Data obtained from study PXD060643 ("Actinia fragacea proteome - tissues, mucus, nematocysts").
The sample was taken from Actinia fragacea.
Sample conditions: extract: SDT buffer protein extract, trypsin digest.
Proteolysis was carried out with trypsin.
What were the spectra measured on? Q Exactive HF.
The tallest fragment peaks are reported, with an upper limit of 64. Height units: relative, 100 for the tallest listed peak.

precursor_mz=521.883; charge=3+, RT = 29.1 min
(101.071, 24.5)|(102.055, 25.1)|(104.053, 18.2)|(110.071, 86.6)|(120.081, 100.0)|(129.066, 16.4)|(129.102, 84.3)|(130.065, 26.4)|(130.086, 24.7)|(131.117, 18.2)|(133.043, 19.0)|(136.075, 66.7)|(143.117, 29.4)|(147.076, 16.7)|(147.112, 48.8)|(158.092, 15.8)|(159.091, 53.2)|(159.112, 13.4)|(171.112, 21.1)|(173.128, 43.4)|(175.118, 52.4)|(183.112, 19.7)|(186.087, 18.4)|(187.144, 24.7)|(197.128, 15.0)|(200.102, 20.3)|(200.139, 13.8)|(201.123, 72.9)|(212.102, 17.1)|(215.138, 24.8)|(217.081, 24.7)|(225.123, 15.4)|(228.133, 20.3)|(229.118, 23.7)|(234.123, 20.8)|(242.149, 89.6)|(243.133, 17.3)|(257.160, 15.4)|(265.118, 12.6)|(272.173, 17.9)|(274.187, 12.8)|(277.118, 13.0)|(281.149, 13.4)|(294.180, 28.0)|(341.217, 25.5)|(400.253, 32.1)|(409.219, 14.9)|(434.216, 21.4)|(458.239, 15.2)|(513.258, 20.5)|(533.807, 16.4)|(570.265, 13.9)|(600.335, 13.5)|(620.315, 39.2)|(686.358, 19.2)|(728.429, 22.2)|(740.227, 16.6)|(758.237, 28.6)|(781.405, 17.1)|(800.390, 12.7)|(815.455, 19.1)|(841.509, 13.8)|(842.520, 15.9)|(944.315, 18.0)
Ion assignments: y1 +R at 175.118; y2 +V at 274.187; y3 +C(cam) at 434.216; y5 +VS at 620.315; b6 at 758.237; b7 +W at 944.315; y1-NH3 at 158.092; y2-NH3 at 257.160; b6-H2O at 740.227; a2 at 217.081; imm. E at 102.055; imm. H at 110.071; imm. C(cam) at 133.043; imm. W at 159.091
Possible peptides:
- DEC(cam)HSEWVSC(cam)VR 0.85
Modified residues: carbamidomethylation on C3 and carbamidomethylation on C10 | Molecular formula: C63H94N20O23S2 | Monoisotopic mass: 1562.6242 Da | Bond coverage: 5 of 11 | Protein: Small ribosomal subunit protein RACK1 (LOC116294139, A0A6P8HXZ7) | Precursor neutral mass: 1562.627 Da | Termini: one end was not made by the enzyme | Stretches of unproven order: D1-E6, V8-S9